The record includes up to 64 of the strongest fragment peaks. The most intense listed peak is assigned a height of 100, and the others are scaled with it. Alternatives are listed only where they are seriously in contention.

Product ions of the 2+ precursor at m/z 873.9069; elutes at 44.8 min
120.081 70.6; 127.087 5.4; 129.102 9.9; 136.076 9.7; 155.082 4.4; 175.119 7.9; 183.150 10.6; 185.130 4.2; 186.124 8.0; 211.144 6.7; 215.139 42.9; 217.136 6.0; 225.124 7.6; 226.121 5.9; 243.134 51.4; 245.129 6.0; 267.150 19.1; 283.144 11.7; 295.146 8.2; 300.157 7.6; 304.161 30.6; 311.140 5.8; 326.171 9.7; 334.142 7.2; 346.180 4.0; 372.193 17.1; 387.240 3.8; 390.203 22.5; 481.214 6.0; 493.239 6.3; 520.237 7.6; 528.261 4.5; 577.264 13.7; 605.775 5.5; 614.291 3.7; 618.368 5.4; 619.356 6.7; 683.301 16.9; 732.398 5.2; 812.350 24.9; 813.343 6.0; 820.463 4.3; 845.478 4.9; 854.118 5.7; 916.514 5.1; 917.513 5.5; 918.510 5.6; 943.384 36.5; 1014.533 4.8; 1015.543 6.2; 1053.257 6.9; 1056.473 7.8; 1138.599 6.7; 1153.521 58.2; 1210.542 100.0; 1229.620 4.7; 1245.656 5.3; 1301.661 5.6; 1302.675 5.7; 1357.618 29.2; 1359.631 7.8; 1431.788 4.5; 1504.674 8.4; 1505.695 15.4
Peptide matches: {"EIFFGPIMEYTDER": "99%"}
Chemical formula: C80H115N17O25S
Intensity explained: 72%
Organism: Cellulophaga lytica
Observed mass: 1745.799 Da
Peak annotations: y1 175.119; y2 304.161; y4 520.237; y5 683.301; y6 812.350; y7 943.384; y8 1056.473; y9 1153.521; y9++ 577.264; y10 1210.542; y10++ 605.775; y11 1357.618; y12 1504.674; b2 243.134; b3 390.203; b2-H2O 225.124; b3-H2O 372.193; a2 215.139; GP-CO internal 127.087; GP internal 155.082; PI-CO internal 183.150; PI internal 211.144; FF-CO internal 267.150; FF internal 295.146; F immonium 120.081; Y immonium 136.076

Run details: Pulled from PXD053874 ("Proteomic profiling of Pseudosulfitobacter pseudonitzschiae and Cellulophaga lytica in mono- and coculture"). The study covers Cellulophaga lytica and Pseudosulfitobacter pseudonitzschiae. Experimental condition: material: cells from agar colonies; medium: RMAR agar (1.2% agar). Proteins were cut into peptides with trypsin. Data were collected with HCD fragmentation on Orbitrap Exploris 480.